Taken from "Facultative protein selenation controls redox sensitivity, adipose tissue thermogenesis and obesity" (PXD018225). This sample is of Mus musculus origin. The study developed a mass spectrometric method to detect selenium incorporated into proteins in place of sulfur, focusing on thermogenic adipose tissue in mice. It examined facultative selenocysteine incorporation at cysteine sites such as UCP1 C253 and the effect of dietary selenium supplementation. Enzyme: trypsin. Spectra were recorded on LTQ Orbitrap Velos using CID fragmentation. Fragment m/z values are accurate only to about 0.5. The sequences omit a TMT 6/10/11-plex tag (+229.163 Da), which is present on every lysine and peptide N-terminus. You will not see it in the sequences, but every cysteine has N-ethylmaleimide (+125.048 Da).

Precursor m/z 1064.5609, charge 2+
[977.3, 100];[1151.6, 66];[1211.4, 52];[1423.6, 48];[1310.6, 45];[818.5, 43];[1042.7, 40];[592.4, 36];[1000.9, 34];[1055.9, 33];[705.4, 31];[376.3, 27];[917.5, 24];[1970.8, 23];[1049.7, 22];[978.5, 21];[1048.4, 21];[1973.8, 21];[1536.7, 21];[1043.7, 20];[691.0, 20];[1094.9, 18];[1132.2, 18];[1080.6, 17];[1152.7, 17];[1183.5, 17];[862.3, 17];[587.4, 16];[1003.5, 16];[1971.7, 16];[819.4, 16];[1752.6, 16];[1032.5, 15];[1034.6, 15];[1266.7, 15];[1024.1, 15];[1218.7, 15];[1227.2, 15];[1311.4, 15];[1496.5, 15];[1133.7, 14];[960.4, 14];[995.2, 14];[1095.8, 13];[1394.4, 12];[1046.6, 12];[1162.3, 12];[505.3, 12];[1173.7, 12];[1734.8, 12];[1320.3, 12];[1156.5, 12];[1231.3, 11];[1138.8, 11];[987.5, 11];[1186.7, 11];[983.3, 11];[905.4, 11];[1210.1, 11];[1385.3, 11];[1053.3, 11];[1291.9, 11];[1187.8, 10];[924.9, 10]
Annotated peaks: y1 376.3, y2 505.3, y3 592.4, y4 705.4, y5 818.5, y6 917.5, y7 1080.6, y8 1151.6, y9 1266.7, b4 862.3, b5 977.3, b6 1048.4, b7 1211.4, b8 1310.6, b9 1423.6, b10 1536.7, b12 1752.6, y8-H2O 1133.7, b5-NH3 960.4, b12-H2O 1734.8, precursor-H2O++ 1055.9, y5 iso1 819.4, b5 iso1 978.5, y8 iso1 1152.7, b8 iso1 1311.4
Possible sequences:
  CEFQDAYVLLSEK	99%
Mods: only the fixed ones
Formula: C91[13C]8H152N18[15N]2O29S
Monoisotopic mass: 2127.0964 Da
Error: +5.1 ppm
Share of listed intensity explained: 55%
Bond coverage: 9 of 12
Protein match: 60 kDa heat shock protein, mitochondrial (Hspd1, P63038)
Protein's organism: Mus musculus
Precursor neutral mass: 2127.107 Da
Stretches of unproven order: C1-Q4